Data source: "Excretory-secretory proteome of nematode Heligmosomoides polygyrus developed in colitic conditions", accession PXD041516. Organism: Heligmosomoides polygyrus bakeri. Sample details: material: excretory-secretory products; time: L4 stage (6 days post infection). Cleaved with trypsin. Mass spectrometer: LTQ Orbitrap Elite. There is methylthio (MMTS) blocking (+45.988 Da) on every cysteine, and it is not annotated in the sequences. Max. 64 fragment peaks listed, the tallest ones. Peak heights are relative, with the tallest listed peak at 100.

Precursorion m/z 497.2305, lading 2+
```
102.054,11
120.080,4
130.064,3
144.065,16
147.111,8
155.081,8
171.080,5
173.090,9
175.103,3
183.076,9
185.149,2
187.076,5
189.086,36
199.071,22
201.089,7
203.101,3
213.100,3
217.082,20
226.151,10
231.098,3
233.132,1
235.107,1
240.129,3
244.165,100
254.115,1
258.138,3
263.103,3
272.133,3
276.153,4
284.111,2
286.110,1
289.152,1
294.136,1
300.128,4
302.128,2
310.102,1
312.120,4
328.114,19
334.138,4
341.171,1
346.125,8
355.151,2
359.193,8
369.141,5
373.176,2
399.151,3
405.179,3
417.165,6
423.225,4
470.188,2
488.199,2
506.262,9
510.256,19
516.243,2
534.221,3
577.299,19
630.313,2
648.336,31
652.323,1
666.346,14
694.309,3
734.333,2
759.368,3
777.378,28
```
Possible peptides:
#1 DTEAAFDPK - 99%
Elemental formula: C43H64N10O17
Mass error: +1.4 ppm
Bonds covered: 7 of 8
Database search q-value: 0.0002
Source protein: Ground-like domain-containing protein (HPBE_LOCUS17655, A0A183G7B0)
Protein positions: 150-158
Observed mass: 992.446 Da
Residues the ladder does not order: D1-T2
Identified fragments: 244.17 y2, 189.09 a2, 648.34 y6, 777.38 y7, 199.07 b2-H2O, 217.08 b2, 328.11 b3-H2O, 577.30 y5, 102.05 imm(E), 183.08 internal-EA-H2O, 506.26 y4, 147.11 y1, 346.13 b3, 359.19 y3, 201.09 internal-EA, 417.17 b4, 334.14 internal-AFD, 120.08 imm(F), 399.15 b4-H2O, 231.10 internal-TE, 203.10 internal-TE-CO, 759.37 y7-H2O, 405.18 internal-AAFD, 263.10 internal-FD, 470.19 b5-H2O, 488.20 b5, 235.11 internal-FD-CO, 289.15 y5++